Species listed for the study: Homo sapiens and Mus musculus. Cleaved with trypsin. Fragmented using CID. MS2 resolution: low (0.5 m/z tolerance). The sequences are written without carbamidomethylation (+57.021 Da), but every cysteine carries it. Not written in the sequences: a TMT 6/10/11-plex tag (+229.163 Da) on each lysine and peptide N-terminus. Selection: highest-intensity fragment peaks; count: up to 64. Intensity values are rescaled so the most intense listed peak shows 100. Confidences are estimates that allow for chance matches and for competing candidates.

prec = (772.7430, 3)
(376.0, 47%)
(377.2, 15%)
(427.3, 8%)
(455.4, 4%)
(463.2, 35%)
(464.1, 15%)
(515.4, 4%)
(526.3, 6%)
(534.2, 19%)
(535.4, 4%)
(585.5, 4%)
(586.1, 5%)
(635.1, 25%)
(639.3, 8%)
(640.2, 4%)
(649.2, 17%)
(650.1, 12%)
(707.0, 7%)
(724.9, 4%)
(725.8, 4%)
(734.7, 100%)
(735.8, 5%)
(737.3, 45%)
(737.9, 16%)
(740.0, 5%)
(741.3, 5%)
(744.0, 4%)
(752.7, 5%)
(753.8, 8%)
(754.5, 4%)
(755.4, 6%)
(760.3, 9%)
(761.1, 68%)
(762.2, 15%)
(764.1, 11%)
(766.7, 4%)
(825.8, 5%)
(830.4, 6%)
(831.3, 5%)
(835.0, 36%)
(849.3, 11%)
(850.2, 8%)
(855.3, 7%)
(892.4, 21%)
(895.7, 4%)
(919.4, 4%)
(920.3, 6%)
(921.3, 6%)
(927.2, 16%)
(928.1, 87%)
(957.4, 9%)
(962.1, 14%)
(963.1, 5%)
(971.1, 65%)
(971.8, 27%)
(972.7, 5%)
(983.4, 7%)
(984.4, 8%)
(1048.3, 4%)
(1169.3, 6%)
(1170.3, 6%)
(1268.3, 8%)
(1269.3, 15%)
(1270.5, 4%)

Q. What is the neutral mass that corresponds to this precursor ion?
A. Evaluating 3 × (m/z − 1.00728) gives 2315.207 Da.

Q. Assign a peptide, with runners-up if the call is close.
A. PGAALESGAGEVQAAEDASK
How sure: 0.99

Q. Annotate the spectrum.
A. 376.0 y1 | 377.2 y1 isotope | 463.2 y2 | 464.1 y2 isotope | 526.3 b4 | 534.2 y3 | 535.4 y3 isotope | 635.1 b12++ | 639.3 b5 | 640.2 b5 isotope | 649.2 y4 | 734.7 b14++ | 760.3 y5-H2O | 761.1 b15-H2O++ | 849.3 y6 | 850.2 y6 isotope | 855.3 b7 | 892.4 b17++ | 920.3 y7 | 927.2 b18++ | 971.1 b19++ | 983.4 b9 | 1169.3 b11

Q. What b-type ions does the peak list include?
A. b4, b5, b7, b9, b11, b12, b14, b17, b18 and b19.